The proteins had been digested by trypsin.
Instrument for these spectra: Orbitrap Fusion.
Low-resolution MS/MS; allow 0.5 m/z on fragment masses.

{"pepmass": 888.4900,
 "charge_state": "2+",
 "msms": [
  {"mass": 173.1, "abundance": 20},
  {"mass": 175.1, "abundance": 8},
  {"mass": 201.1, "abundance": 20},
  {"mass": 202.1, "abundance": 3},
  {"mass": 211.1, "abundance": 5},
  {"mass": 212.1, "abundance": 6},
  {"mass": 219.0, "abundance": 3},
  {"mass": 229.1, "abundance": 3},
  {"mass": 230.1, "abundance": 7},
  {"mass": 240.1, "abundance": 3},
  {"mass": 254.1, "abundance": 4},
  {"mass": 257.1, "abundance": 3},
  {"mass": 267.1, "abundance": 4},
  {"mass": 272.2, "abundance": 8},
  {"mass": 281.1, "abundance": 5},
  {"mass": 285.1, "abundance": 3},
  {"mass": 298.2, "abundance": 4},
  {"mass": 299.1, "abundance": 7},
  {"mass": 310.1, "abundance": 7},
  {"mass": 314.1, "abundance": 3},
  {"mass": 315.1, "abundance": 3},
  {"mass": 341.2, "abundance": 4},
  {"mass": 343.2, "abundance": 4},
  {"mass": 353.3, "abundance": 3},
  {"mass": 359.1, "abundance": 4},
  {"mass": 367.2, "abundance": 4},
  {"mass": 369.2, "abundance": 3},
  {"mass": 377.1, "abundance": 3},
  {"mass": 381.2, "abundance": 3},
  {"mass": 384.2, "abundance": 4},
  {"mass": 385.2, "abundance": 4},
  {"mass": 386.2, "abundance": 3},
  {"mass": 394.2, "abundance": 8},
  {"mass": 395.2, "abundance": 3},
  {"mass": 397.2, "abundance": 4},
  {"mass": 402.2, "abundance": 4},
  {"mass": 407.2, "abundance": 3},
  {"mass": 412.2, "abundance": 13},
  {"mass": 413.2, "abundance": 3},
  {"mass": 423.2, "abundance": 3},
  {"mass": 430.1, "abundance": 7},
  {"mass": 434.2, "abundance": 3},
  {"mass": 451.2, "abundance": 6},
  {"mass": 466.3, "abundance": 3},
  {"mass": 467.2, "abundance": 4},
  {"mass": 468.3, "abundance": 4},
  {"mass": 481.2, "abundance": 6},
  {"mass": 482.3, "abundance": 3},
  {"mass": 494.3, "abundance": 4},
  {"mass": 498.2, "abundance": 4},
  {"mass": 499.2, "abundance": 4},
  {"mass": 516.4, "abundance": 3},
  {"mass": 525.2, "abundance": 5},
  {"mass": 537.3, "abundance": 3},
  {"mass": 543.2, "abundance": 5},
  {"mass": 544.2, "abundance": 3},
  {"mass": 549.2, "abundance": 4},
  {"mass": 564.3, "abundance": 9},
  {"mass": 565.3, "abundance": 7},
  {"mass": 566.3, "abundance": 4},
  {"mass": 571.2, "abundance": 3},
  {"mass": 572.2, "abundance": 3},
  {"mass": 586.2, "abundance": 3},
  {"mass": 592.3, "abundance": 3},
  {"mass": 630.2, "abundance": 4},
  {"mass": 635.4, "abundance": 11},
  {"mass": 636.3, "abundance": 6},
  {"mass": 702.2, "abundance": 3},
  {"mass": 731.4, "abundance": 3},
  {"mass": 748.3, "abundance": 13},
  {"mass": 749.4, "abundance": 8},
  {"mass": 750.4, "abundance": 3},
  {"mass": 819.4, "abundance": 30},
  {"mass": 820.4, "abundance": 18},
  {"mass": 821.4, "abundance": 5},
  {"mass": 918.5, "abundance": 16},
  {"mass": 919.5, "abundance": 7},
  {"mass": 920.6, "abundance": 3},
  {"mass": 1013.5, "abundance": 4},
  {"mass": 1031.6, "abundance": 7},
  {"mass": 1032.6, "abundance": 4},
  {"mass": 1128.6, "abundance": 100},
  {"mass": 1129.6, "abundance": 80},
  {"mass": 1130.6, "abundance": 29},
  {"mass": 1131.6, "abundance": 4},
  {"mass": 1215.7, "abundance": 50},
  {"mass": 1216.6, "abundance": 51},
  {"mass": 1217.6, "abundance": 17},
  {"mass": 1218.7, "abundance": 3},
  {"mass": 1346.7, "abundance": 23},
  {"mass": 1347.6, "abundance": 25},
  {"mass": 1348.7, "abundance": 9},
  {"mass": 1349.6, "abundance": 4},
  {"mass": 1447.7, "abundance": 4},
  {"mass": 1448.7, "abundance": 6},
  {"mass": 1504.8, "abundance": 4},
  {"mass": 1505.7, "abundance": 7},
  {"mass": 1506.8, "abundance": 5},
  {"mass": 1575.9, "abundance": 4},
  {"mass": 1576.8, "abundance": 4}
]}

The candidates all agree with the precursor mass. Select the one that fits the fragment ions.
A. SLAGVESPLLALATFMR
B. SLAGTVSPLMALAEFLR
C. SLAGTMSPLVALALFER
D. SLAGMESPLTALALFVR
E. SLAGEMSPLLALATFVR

C

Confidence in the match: confident, 99%
Fragment matches: y1 (175.1), y3 (451.2), y4 (564.3), y5 (635.4), y6 (748.3), y7 (819.4), y8 (918.5), y9 (1031.6), y10 (1128.6), y11 (1215.7), y12 (1346.7), y13 (1447.7), y14 (1504.8), y15 (1575.9), b2 (201.1), b3 (272.2), b5 (430.1), y3-NH3 (434.2), y6-NH3 (731.4), y9-H2O (1013.5), b3-H2O (254.1), b5-H2O (412.2), b6-H2O (543.2), b7-H2O (630.2), a2 (173.1), a5 (402.2), y6 iso1 (749.4), y7 iso1 (820.4), y8 iso1 (919.5), y9 iso1 (1032.6), y10 iso1 (1129.6), y15 iso1 (1576.8)